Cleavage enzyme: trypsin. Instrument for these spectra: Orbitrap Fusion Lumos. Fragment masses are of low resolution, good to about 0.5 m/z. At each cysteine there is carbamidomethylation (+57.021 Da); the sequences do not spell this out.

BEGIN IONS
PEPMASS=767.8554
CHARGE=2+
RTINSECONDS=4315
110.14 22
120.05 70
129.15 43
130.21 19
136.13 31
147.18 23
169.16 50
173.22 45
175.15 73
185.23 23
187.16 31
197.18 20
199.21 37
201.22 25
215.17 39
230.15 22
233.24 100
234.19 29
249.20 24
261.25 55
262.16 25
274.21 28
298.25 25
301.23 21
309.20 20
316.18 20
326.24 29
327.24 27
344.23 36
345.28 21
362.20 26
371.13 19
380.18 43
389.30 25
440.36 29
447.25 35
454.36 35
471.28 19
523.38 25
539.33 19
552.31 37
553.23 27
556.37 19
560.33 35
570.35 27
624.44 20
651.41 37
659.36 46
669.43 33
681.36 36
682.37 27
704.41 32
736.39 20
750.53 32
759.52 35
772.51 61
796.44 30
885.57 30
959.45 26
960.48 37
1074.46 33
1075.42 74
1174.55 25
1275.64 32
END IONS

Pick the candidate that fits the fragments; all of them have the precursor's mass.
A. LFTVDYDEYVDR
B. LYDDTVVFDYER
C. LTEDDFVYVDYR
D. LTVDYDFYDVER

A = LFTVDYDEYVDR. How many b and y ions does each candidate match? 9 for A, 1 for B, 4 for C and 3 for D.

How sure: 99%
Ion assignments: 233.24 a2+, 175.15 y1+, 120.05 immonium F, 261.25 b2+, 552.31 y4+, 681.36 y5+, 344.23 b3-H2O+, 1074.46 y8+, 136.13 immonium Y, 796.44 y6+, 959.45 y7+, 362.20 b3+, 389.30 y3+, 471.28 y7-H2O++, 371.13 y3-H2O+